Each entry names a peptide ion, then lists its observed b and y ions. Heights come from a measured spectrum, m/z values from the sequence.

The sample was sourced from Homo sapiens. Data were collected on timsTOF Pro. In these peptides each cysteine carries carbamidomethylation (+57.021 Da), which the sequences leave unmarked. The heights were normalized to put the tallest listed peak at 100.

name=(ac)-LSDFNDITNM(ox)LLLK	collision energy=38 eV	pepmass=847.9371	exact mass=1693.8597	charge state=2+
       m/z  Abundance assignment
--------------------------------
  243.1339       28.0        b2+
  260.1969       39.7        y2+
  358.1609      100.0        b3+
  373.2809       26.4        y3+
  486.3650       24.3        y4+
  505.2293       30.5        b4+
  619.2722       49.0        b5+
  633.4004       32.2        y5+
  734.2991       46.0        b6+
  747.4433       56.9        y6+
  847.3832       30.1        b7+
  848.4910       74.9        y7+
  948.4309       14.2        b8+
  961.5751       38.9        y8+
 1062.4739        4.2        b9+
 1076.6021       18.4        y9+
 1190.6449       23.4       y10+
 1209.5093       21.8       b10+
 1337.7134       32.6       y11+
 1435.6774       10.9       b12+
 1452.7402       22.6       y12+
 1539.7723        4.6       y13+
$$$$

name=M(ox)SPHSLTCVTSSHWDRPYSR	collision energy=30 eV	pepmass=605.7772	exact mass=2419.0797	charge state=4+
       m/z  Abundance assignment
--------------------------------
  235.0747        9.0        b2+
  278.6129       12.2       b5++
  335.1549       12.2       b6++
  339.6877       15.1       y5++
  385.6787       16.5       b7++
  397.2012       13.6       y6++
  465.6940       12.7       b8++
  469.1864       10.5        b4+
  490.2408       27.3       y7++
  515.2283       10.4       b9++
  522.2671       34.1        y4+
  556.2184       22.8        b5+
  558.7703       19.5       y8++
  565.7521       21.9      b10++
  602.2863       28.0       y9++
  609.2681        4.1      b11++
  645.8024       25.5      y10++
  669.3025       19.7        b6+
  678.3682       12.2        y5+
  696.3262      100.0      y11++
  721.3136        5.1      b13++
  745.8604       38.0      y12++
  770.3502        9.5        b7+
  793.3951        5.8        y6+
  825.8757       16.8      y13++
  876.3995        4.8      y14++
  930.3808       17.3        b8+
  932.9416        7.1      y15++
  976.4576       10.2      y16++
  979.4744       10.4        y7+
 1029.4492        8.0        b9+
 1044.9871        7.3      y17++
$$$$

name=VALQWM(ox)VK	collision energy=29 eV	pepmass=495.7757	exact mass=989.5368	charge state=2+
       m/z  Abundance assignment
--------------------------------
  393.2166       80.9        y3+
  579.2960      100.0        y4+
  707.3545        9.1        y5+
  745.3702       21.8        b6+
  820.4386        9.1        y6+
  891.4757       86.4        y7+
$$$$

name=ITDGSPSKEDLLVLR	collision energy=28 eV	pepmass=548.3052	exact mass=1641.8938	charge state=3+
       m/z  Abundance assignment
--------------------------------
  288.2030       34.9        y2+
  330.1660       25.6        b3+
  387.2714       14.0        y3+
  493.3057       45.3       y8++
  500.3555       38.4        y4+
  536.8217       62.2       y9++
  585.3481       84.9      y10++
  613.4396       41.3        y5+
  628.8641       69.2      y11++
  657.3748       68.0      y12++
  714.8883      100.0      y13++
  728.4665       43.6        y6+
  734.8983       39.0      b14++
  765.4121       40.1      y14++
  857.5091        5.8        y7+
  985.6041       25.0        y8+
 1143.5529       20.3       b11+
 1169.6888       17.4       y10+
$$$$

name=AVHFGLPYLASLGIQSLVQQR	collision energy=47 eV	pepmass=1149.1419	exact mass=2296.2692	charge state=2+
       m/z  Abundance assignment
--------------------------------
  308.1717       48.2        b3+
  431.2361       21.8        y3+
  455.2401       58.2        b4+
  512.2616       80.0        b5+
  530.3045       55.5        y4+
  625.3456      100.0        b6+
  730.4206       19.1        y6+
  858.4792       43.6        y7+
  885.4617        9.1        b8+
  998.5458       42.7        b9+
 1028.5847       41.8        y9+
 1069.5829       38.2       b10+
 1228.7008       37.3       y11+
$$$$

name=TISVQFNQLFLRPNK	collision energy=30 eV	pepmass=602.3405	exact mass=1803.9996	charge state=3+
       m/z  Abundance assignment
--------------------------------
  215.1390       40.6        b2+
  261.1557       34.7        y2+
  302.1711       25.3        b3+
  358.2085       23.5        y3+
  401.2395        7.1        b4+
  508.3060       34.7       y8++
  514.3096       47.7        y4+
  529.2980       25.9        b5+
  565.3275       36.5       y9++
  627.3937       42.9        y5+
  638.8617       71.8      y10++
  702.8910       58.3      y11++
  752.4252       50.6      y12++
  774.4621       97.7        y6+
  795.9412      100.0      y13++
  887.5461       46.5        y7+
  918.4680       27.1        b8+
 1015.6047       15.3        y8+
 1129.6477       33.5        y9+
 1276.7161       23.5       y10+
$$$$

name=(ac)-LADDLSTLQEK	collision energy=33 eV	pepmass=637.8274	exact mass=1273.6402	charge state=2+
       m/z  Abundance assignment
--------------------------------
  227.1390       55.2        b2+
  276.1554        7.6        y2+
  342.1660       33.1        b3+
  404.2140       51.7        y3+
  457.1929       64.2        b4+
  517.2980       77.2        y4+
  570.2770       19.3        b5+
  618.3457      100.0        y5+
  657.3090       27.6        b6+
  705.3777       69.7        y6+
  818.4618       15.2        y7+
  933.4888       29.0        y8+
 1048.5157       53.8        y9+
 1119.5529       21.4       y10+
$$$$

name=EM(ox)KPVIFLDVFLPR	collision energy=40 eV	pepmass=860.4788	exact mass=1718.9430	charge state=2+
       m/z  Abundance assignment
--------------------------------
  272.1717       51.1        y2+
  277.0853       79.5        b2+
  385.2558       46.0        y3+
  405.1802       72.7        b3+
  502.2330       35.8        b4+
  532.3242       46.6        y4+
  601.3014       38.6        b5+
  631.3926      100.0        y5+
  714.3855       55.7        b6+
  746.4196       91.5        y6+
  859.5036       67.6        y7+
  861.4539       69.3        b7+
 1006.5720       84.7        y8+
 1089.5649       31.8        b9+
 1119.6561       56.2        y9+
 1218.7245       27.3       y10+
 1315.7772       42.0       y11+
 1443.8722       22.2       y12+
 1448.7858        5.7       b12+
$$$$

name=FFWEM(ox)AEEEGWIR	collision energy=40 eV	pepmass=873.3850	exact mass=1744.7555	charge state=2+
       m/z  Abundance assignment
--------------------------------
  288.2030       39.8        y2+
  295.1441       67.2        b2+
  474.2823       24.9        y3+
  481.2234       90.0        b3+
  531.3038       64.7        y4+
  610.2660       77.6        b4+
  660.3464      100.0        y5+
  757.3014       35.3        b5+
  789.3890       66.7        y6+
  828.3385       39.3        b6+
  918.4316       71.6        y7+
  957.3811       17.9        b7+
  989.4687       63.7        y8+
 1086.4237       21.4        b8+
 1136.5040       31.8        y9+
 1215.4663       11.9        b9+
 1265.5466       41.3       y10+
 1272.4878       22.9       b10+
 1451.6260       20.4       y11+
 1458.5671       29.3       b11+
$$$$

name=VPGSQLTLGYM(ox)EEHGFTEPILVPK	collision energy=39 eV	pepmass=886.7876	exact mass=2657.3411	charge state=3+
       m/z  Abundance assignment
--------------------------------
  244.1656      100.0        y2+
  254.1499       42.7        b3+
  341.1819       38.4        b4+
  343.2340       59.1        y3+
  456.3181       41.5        y4+
  469.2405       39.6        b5+
  582.3246       23.2        b6+
  619.3506       36.0      y11++
  666.4549       28.1        y6+
  683.3723       25.0        b7+
  683.8719       50.6      y12++
  779.8640       59.1      b14++
  796.4564       14.6        b8+
  808.3747       28.7      b15++
  821.9109       29.3      y14++
  853.4778       36.6        b9+
  881.9089       34.2      b16++
  896.5452       16.5        y8+
  903.4426       47.6      y15++
  931.9533       39.0      y16++
  932.4327       15.9      b17++
  988.4953       27.4      y17++
  996.9540       44.5      b18++
 1039.0192       24.4      y18++
 1043.6135       40.2        y9+
 1045.4803       12.8      b19++
 1102.0225       31.7      b20++
 1158.5645       30.5      b21++
 1159.5905       28.7      y20++
 1208.0986       27.4      b22++
 1421.6617       33.5       b13+
$$$$

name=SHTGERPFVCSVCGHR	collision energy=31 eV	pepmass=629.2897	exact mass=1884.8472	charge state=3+
       m/z  Abundance assignment
--------------------------------
  225.0982       24.8        b2+
  312.1779       36.8        y2+
  326.1459       35.5        b3+
  369.1993       23.6        y3+
  438.1842       69.0       y7++
  506.2540       33.9       b9++
  529.2300       26.4        y4+
  586.2693       27.3      b10++
  609.7790       33.5      y10++
  628.2984       10.7        y5+
  629.7853       40.5      b11++
  668.3110        9.1        b6+
  679.3195       16.9      b12++
  687.8295       24.8      y11++
  715.3304       17.4        y6+
  752.3508       20.3      y12++
  780.8616       78.5      y13++
  787.8456       21.1      b14++
  831.3854      100.0      y14++
  856.3750       26.9      b15++
  875.3611       54.2        y7+
  899.9149       37.2      y15++
  974.4295       15.7        y8+
$$$$

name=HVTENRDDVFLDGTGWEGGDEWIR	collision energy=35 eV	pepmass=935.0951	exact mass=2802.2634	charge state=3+
       m/z  Abundance assignment
--------------------------------
  474.2823        9.8        y3+
  481.2223        8.9       y8++
  603.3250       61.6        y4+
  607.2834       27.7      b10++
  663.8255       66.1      b11++
  721.3389       44.7      b12++
  749.8497       51.8      b13++
  775.3734       24.1        y6+
  795.8628       50.9      y14++
  800.3735      100.0      b14++
  828.8843       72.3      b15++
  832.3948       36.6        y7+
  921.9239       26.8      b16++
  967.4228       93.8        b8+
  986.4452       18.8      b17++
 1284.0753       66.9      y22++
$$$$

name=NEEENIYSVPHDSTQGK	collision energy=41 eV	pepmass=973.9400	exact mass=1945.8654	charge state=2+
       m/z  Abundance assignment
--------------------------------
  244.0928       15.9        b2+
  332.1928       36.2        y3+
  373.1354       45.7        b3+
  433.2405       64.5        y4+
  502.1780       36.2        b4+
  520.2726       61.6        y5+
  616.2209       79.7        b5+
  635.2995       29.7        y6+
  729.3050       99.3        b6+
  772.3584       38.4        y7+
  869.4112       71.0        y8+
  892.3683      100.0        b7+
  968.4796        8.0        y9+
  979.4003       38.4        b8+
 1055.5116       42.7       y10+
 1078.4688        9.4        b9+
 1218.5750       48.6       y11+
 1574.7445       34.8       y14+
$$$$

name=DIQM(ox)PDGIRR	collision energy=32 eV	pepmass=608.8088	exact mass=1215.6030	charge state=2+
       m/z  Abundance assignment
--------------------------------
  229.1183       49.6        b2+
  331.2201       19.5        y2+
  357.1768      100.0        b3+
  501.3256       81.9        y4+
  504.2122       27.8        b4+
  601.2650       62.4        b5+
  616.3525       33.1        y5+
  713.4053       59.4        y6+
  716.2920       19.5        b6+
 1042.4987       17.3        b9+
$$$$